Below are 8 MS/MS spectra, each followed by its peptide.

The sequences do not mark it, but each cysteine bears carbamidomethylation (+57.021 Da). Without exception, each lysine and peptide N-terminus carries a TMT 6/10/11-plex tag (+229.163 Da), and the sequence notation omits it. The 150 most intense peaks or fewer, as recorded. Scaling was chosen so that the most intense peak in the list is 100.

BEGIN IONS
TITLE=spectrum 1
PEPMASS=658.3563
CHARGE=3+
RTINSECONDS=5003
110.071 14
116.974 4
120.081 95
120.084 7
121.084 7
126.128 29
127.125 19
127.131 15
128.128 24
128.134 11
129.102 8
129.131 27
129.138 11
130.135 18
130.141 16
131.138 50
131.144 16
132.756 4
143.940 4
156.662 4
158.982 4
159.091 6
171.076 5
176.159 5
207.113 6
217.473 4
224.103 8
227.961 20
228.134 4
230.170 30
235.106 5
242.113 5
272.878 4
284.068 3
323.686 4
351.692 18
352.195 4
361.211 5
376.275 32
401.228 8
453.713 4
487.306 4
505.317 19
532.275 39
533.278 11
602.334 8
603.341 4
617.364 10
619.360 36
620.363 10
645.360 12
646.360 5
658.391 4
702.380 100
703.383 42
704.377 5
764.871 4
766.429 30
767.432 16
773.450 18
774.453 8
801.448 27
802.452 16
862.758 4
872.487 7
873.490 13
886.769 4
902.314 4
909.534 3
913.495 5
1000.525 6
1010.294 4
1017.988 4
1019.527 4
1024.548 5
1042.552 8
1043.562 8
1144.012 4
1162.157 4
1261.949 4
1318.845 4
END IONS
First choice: MGNLGVATSFFNEK
Conf.: almost certain, 99%
Observed mass: 1972.047 Da
Interpreted peaks:
120.081,Imm-F
121.084,Imm-F isotope
126.128,reporter
127.125,reporter
127.131,reporter
128.128,reporter
128.134,reporter
129.131,reporter
129.138,reporter
130.135,reporter
130.141,reporter
131.138,reporter
131.144,reporter
207.113,int(SF-CO)
228.134,int(NL)
230.170,intact tag
235.106,int(SF)
361.211,b1
376.275,y1
487.306,y2-H2O
505.317,y2
532.275,b3
533.278,b3 isotope
602.334,y3-NH3
603.341,y3-NH3 isotope
617.364,a4
619.360,y3
620.363,y3 isotope
645.360,b4
646.360,b4 isotope
702.380,b5
703.383,b5 isotope
766.429,y4
767.432,y4 isotope
773.450,a6
774.453,a6 isotope
801.448,b6
802.452,b6 isotope
872.487,b7
913.495,y5
1000.525,y6
1042.552,b9-H2O
1043.562,b9-H2O isotope

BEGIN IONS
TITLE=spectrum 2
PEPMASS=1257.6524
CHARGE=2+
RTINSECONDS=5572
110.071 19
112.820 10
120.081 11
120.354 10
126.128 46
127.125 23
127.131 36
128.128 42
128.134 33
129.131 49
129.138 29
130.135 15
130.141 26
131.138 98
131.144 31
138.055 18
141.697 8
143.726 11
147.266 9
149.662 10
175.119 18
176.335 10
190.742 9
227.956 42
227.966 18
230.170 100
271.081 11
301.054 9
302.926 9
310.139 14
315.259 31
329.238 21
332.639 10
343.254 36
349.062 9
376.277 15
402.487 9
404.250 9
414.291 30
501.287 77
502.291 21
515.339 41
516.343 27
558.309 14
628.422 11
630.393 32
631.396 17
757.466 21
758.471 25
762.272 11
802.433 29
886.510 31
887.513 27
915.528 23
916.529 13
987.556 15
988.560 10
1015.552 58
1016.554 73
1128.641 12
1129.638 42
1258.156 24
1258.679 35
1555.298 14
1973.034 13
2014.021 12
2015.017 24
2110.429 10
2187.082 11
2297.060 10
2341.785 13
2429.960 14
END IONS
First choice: VGDGPFPTEQLNDIGDLLQTR
Conf.: highly likely, 90%
Observed mass: 2513.290 Da
Interpreted peaks:
120.081,Imm-F
126.128,reporter
127.125,reporter
127.131,reporter
128.128,reporter
128.134,reporter
129.131,reporter
129.138,reporter
130.135,reporter
130.141,reporter
131.138,reporter
131.144,reporter
175.119,y1
230.170,intact tag
329.238,b1
501.287,b3
502.291,b3 isotope
558.309,b4
630.393,y5
631.396,y5 isotope
802.433,b6
915.528,y8
916.529,y8 isotope
2014.021,y18
2015.017,y18 isotope

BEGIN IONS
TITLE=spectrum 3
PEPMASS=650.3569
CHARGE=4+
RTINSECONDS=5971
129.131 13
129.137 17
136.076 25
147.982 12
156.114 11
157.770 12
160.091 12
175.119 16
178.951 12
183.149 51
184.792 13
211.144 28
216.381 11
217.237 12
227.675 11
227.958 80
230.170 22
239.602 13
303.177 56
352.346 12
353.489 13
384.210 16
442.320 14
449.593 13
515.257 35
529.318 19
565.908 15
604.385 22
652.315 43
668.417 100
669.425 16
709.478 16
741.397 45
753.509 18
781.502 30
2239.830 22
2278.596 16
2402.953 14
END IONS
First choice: VLPEIIPILENGLNSDHPDQR
Conf.: highly likely, 90%
Protein's organism: Drosophila melanogaster
Observed mass: 2597.398 Da
Interpreted peaks:
129.131,reporter
129.137,reporter
175.119,y1
230.170,intact tag
303.177,y2
442.320,b2
515.257,y4
652.315,y5
668.417,b4
669.425,b4 isotope
753.509,a5
781.502,b5

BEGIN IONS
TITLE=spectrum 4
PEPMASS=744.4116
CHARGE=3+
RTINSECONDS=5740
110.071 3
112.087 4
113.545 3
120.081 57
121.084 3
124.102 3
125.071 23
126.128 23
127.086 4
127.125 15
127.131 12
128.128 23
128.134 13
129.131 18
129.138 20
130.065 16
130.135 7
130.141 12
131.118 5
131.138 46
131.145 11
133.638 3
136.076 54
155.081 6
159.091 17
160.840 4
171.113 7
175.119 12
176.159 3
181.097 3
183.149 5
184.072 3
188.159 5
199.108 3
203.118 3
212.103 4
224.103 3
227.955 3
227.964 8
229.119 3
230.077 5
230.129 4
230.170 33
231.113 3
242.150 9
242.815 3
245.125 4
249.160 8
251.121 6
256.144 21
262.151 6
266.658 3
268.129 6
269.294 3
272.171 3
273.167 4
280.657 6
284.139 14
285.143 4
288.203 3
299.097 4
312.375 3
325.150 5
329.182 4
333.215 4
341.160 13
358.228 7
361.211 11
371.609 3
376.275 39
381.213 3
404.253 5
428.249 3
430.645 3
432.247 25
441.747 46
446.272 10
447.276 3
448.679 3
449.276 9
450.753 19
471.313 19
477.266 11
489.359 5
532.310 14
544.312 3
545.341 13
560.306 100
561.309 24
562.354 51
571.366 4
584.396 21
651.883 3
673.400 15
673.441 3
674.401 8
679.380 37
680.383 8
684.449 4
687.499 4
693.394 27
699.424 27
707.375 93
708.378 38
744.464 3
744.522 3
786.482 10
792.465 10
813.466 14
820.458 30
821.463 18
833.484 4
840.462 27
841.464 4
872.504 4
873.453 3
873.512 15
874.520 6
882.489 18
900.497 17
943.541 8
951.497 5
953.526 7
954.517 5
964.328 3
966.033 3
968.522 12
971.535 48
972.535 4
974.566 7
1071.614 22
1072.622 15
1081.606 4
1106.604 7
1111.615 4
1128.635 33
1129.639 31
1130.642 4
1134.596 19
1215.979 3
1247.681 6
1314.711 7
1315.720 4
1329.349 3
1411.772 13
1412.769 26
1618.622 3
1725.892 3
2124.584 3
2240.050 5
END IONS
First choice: MAQFIPWGPTSIQVALSR
Conf.: almost certain, 99%
Protein's organism: Drosophila melanogaster
Observed mass: 2230.213 Da
Interpreted peaks:
112.087,Imm-R-NH3
120.081,Imm-F
121.084,Imm-F isotope
126.128,reporter
127.125,reporter
127.131,reporter
128.128,reporter
128.134,reporter
129.131,reporter
129.138,reporter
130.135,reporter
130.141,reporter
131.138,reporter
131.145,reporter
159.091,Imm-W
175.119,y1
230.170,intact tag
245.125,y2-NH3
262.151,y2
329.182,int(SIQ)
333.215,a1
341.160,int(PWG)
361.211,b1
404.253,a2
428.249,int(SIQV)
432.247,b2
446.272,y4
447.276,y4 isotope
532.310,a3
545.341,y5
560.306,b3
561.309,b3 isotope
673.400,y6
674.401,y6 isotope
679.380,a4
680.383,a4 isotope
707.375,b4
708.378,b4 isotope
786.482,y7
792.465,a5
820.458,b5
821.463,b5 isotope
873.512,y8
874.520,y8 isotope
900.497,y16++
974.566,y9
1071.614,y10
1072.622,y10 isotope
1111.615,y11-NH3
1128.635,y11
1129.639,y11 isotope
1130.642,y11 2nd isotope
1314.711,y12
1315.720,y12 isotope
1411.772,y13

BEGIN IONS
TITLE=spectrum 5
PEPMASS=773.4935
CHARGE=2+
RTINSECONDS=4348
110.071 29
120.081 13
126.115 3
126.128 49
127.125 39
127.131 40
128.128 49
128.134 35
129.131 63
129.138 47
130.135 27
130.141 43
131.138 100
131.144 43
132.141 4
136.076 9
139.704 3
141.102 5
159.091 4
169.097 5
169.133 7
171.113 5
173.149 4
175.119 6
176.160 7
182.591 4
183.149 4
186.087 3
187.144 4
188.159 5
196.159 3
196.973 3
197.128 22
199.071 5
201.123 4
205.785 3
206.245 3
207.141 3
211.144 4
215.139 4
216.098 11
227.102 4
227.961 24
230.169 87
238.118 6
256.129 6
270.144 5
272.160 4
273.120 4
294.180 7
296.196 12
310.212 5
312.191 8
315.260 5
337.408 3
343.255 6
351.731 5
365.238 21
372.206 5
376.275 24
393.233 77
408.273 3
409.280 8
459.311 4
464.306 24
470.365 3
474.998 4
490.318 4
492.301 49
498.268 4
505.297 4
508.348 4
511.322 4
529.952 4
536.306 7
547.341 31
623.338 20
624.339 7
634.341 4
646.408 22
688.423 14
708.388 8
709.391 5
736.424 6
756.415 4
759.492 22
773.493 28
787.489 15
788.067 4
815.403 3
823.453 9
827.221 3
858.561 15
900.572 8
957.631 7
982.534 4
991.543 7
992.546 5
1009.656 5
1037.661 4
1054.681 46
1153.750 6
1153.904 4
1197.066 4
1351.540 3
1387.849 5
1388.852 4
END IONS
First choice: YVPVVLVGNK
Conf.: almost certain, 99%
Protein's organism: Drosophila melanogaster
Observed mass: 1544.972 Da
Interpreted peaks:
126.115,reporter
126.128,reporter
127.125,reporter
127.131,reporter
128.128,reporter
128.134,reporter
129.131,reporter
129.138,reporter
130.135,reporter
130.141,reporter
131.138,reporter
131.144,reporter
132.141,reporter isotope
136.076,Imm-Y
169.133,int(VP-CO)
197.128,int(VP)
230.169,intact tag
296.196,int(VPV)
365.238,a1
376.275,y1
393.233,b1
409.280,int(PVVL)
464.306,a2
490.318,y2
492.301,b2
508.348,int(PVVLV)
547.341,y3
646.408,y4
688.423,b4
759.492,y5
773.493,parent++
787.489,b5
858.561,y6
900.572,b6
957.631,y7
1037.661,y8-NH3
1054.681,y8
1153.750,y9

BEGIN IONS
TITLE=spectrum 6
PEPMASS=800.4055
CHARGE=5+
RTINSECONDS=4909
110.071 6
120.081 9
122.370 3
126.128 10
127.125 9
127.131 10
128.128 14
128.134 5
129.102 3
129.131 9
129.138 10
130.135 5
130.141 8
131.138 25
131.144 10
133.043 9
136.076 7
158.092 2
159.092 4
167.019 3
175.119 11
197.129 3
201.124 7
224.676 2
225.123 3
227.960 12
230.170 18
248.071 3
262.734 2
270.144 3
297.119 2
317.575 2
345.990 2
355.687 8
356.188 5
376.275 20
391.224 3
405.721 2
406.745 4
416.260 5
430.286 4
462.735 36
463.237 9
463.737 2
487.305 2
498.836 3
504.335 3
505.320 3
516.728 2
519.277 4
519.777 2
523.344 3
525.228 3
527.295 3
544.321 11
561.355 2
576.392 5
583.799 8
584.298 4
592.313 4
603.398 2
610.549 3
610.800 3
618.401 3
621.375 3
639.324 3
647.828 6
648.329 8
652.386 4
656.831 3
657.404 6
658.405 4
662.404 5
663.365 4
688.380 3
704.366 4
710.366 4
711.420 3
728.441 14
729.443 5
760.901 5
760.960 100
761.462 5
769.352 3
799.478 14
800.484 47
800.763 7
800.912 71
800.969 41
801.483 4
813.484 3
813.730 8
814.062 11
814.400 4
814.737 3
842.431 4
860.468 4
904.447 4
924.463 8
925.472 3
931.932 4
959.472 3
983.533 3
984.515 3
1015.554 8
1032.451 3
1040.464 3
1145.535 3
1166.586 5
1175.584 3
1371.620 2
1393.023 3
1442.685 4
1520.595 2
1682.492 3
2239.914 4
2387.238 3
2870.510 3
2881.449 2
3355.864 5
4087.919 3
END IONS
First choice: LHDDVDLEQIAAESHGHVGADLASLCSEAALQQIR
Conf.: highly likely, 90%
Observed mass: 3996.991 Da
Interpreted peaks:
110.071,Imm-H
126.128,reporter
127.125,reporter
127.131,reporter
128.128,reporter
128.134,reporter
129.131,reporter
129.138,reporter
130.135,reporter
130.141,reporter
131.138,reporter
131.144,reporter
133.043,Imm-C(cam)
158.092,y1-NH3
175.119,y1
230.170,intact tag
355.687,b4++
356.188,b4++ isotope
416.260,y3
462.735,b6++
463.237,b6++ isotope
463.737,b6++ 2nd isotope
519.277,b7++
519.777,b7++ isotope
527.295,y4-NH3
544.321,y4
583.799,b8++
584.298,b8++ isotope
647.828,b9++
648.329,b9++ isotope
657.404,y5
658.405,y5 isotope
704.366,b10++
710.366,b4
711.420,y6-NH3
728.441,y6
729.443,y6 isotope
813.730,b21+++
814.062,b21+++ isotope
814.400,b21+++ 2nd isotope
814.737,b21+++ 3rd isotope
924.463,b6
925.472,b6 isotope
1015.554,y9
1166.586,b8
1175.584,y10

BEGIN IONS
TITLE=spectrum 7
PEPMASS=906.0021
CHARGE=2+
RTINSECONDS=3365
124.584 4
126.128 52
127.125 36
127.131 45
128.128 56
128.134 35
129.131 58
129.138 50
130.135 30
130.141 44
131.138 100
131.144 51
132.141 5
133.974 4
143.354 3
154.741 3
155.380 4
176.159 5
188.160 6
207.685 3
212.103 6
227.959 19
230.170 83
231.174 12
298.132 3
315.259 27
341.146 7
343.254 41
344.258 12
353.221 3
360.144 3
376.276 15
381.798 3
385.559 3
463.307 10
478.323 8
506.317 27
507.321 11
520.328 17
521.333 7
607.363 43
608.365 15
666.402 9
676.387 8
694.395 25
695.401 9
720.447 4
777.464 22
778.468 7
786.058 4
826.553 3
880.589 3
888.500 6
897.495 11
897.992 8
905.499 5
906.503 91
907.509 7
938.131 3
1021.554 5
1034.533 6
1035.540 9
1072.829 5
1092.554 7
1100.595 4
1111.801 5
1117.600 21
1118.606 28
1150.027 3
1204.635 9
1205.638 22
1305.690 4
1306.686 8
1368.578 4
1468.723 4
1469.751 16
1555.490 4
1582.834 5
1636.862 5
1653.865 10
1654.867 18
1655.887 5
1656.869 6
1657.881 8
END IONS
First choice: LYTSPNEGLSGSK
Conf.: almost certain, 99%
Observed mass: 1809.990 Da
Interpreted peaks:
126.128,reporter
127.125,reporter
127.131,reporter
128.128,reporter
128.134,reporter
129.131,reporter
129.138,reporter
130.135,reporter
130.141,reporter
131.138,reporter
131.144,reporter
132.141,reporter isotope
212.103,int(PN)
230.170,intact tag
231.174,intact tag isotope
315.259,a1
341.146,int(PNE)
343.254,b1
344.258,b1 isotope
376.276,y1
463.307,y2
478.323,a2
506.317,b2
507.321,b2 isotope
520.328,y3
521.333,y3 isotope
607.363,b3
608.365,b3 isotope
666.402,a4
676.387,b4-H2O
694.395,b4
695.401,b4 isotope
720.447,y5
777.464,y6
778.468,y6 isotope
888.500,y7-H2O
897.495,parent-NH3++
897.992,parent-NH3++ isotope
1034.533,b7
1117.600,y9
1118.606,y9 isotope
1204.635,b9
1305.690,y11

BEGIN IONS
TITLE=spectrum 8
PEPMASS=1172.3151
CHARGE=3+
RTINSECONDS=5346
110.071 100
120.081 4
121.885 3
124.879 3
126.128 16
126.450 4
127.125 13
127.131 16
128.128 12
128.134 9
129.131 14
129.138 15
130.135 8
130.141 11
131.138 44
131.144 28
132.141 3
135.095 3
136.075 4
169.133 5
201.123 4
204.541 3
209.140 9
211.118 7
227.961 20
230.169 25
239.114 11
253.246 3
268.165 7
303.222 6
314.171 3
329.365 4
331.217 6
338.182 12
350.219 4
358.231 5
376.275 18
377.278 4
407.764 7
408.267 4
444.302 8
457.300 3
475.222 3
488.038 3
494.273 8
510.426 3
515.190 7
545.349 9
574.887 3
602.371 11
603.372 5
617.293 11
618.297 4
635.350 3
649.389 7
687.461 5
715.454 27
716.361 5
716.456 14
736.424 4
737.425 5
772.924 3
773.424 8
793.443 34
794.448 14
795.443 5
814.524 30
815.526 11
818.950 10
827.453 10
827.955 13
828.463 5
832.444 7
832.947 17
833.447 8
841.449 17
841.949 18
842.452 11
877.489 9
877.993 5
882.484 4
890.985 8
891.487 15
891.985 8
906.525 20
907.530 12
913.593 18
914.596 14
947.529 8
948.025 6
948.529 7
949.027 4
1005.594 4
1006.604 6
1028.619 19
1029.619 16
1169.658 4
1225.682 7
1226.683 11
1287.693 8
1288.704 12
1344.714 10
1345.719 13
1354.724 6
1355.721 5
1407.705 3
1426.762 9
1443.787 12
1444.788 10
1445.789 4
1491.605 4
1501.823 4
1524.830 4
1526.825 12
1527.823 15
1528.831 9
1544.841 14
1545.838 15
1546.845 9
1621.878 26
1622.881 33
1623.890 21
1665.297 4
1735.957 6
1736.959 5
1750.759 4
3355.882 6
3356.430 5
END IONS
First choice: TLTGIVVDSGDGVTHVIPVAEGYVIGSCIK
Conf.: almost certain, 99%
Protein's organism: Drosophila melanogaster
Observed mass: 3513.923 Da
Interpreted peaks:
110.071,Imm-H
126.128,reporter
127.125,reporter
127.131,reporter
128.128,reporter
128.134,reporter
129.131,reporter
129.138,reporter
130.135,reporter
130.141,reporter
131.138,reporter
131.144,reporter
132.141,reporter isotope
136.075,Imm-Y
201.123,int(VT)
211.118,int(TH-CO)
230.169,intact tag
239.114,int(TH)
268.165,int(PVA)
303.222,a1
314.171,int(VVD)
331.217,b1
338.182,int(VTH)
350.219,int(HVI)
376.275,y1
377.278,y1 isotope
444.302,b2
545.349,b3
602.371,b4
603.372,b4 isotope
617.293,int(PVAEGY)
618.297,int(PVAEGY) isotope
649.389,y3
687.461,a5
715.454,b5
716.456,b5 isotope
736.424,y4
793.443,y5
794.448,y5 isotope
814.524,b6
815.526,b6 isotope
832.444,b15-H2O++
841.449,b15++
841.949,b15++ isotope
842.452,b15++ 2nd isotope
890.985,b16++
891.487,b16++ isotope
891.985,b16++ 2nd isotope
906.525,y6
907.530,y6 isotope
913.593,b7
914.596,b7 isotope
947.529,b17++
948.025,b17++ isotope
948.529,b17++ 2nd isotope
949.027,b17++ 3rd isotope
1005.594,y7
1028.619,b8
1029.619,b8 isotope
1225.682,y9
1226.683,y9 isotope
1287.693,b11
1288.704,b11 isotope
1344.714,b12
1345.719,b12 isotope
1354.724,y10
1355.721,y10 isotope
1443.787,b13
1444.788,b13 isotope
1445.789,b13 2nd isotope
1524.830,y12
1526.825,b14-H2O
1527.823,b14-H2O isotope
1528.831,b14-H2O 2nd isotope
1544.841,b14
1545.838,b14 isotope
1546.845,b14 2nd isotope
1621.878,y13
1622.881,y13 isotope
1623.890,y13 2nd isotope

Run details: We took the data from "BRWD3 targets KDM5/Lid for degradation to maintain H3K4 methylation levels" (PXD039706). The sample comes from Drosophila melanogaster. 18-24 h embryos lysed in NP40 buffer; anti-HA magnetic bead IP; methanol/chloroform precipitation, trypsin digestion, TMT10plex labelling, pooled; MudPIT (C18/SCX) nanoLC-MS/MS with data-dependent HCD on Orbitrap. Recorded for this sample: material: embryos; time: 18-24 h after egg laying; extract: anti-HA immunoprecipitation; mixed conditions: BRWD3-HA IP and Oregon-R control IP, 3 replicates each. The digestion used trypsin. Run on Orbitrap Fusion, fragmented with HCD.